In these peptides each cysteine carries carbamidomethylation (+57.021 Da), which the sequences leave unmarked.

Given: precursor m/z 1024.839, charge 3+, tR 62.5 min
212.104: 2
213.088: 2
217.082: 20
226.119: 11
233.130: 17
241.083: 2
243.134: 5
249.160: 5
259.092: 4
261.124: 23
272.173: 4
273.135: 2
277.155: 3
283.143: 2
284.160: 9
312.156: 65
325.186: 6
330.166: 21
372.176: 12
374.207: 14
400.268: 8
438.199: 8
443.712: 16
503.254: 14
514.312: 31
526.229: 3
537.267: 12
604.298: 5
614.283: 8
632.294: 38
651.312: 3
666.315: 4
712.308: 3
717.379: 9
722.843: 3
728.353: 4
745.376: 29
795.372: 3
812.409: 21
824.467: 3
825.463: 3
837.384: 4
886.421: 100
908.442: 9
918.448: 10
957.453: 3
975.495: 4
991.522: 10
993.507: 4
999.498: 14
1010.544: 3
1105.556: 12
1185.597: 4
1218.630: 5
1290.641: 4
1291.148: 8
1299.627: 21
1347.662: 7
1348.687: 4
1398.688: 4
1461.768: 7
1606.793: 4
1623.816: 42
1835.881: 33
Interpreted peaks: 212.104 = internal-NP, 213.088 = internal-PD, 217.082 = b2, 226.119 = internal-PQ, 233.130 = internal-YP-CO, 241.083 = internal-EE-H2O, 243.134 = internal-LE, 249.160 = internal-IY-CO, 259.092 = internal-EE, 261.124 = internal-YP, 277.155 = internal-IY, 312.156 = b3-H2O, 325.186 = internal-PQV, 330.166 = b3, 372.176 = internal-LEE, 374.207 = internal-IYP, 400.268 = y3, 438.199 = internal-PDPQ, 443.712 = y7 2+, 503.254 = internal-PYLE, 514.312 = y4, 537.267 = internal-IYPY, 632.294 = internal-PYLEE, 651.312 = internal-PDPQVN, 712.308 = internal-PCDNPK, 745.376 = internal-PYLEEI, 812.409 = y13 2+, 886.421 = y7, 918.448 = y15 2+, 999.498 = y8, 1185.597 = y9, 1290.641 = y21 2+, 1291.148 = y21 2+ 13C, 1299.627 = y10, 1398.688 = y11, 1606.793 = y13-NH3, 1623.816 = y13, 1835.881 = y15
Best hit: DTIYPYLEEIPDPQVNWIPCDNPKR [99%]
Formula: C139H206N34O43S
Calculated mass: 3071.4699 Da
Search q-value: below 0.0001
Source protein: Pantetheinase (Vnn1, Q9Z0K8)
Location: 92-116
Organism: Mus musculus

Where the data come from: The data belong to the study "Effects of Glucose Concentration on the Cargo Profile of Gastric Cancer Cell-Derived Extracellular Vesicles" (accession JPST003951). Taxonomy: Mus musculus. Sample details: strain: GAN-KP gastric cancer cells; material: extracellular vesicles from conditioned medium. The protease used was trypsin. The experiment used Q Exactive as its mass spectrometer.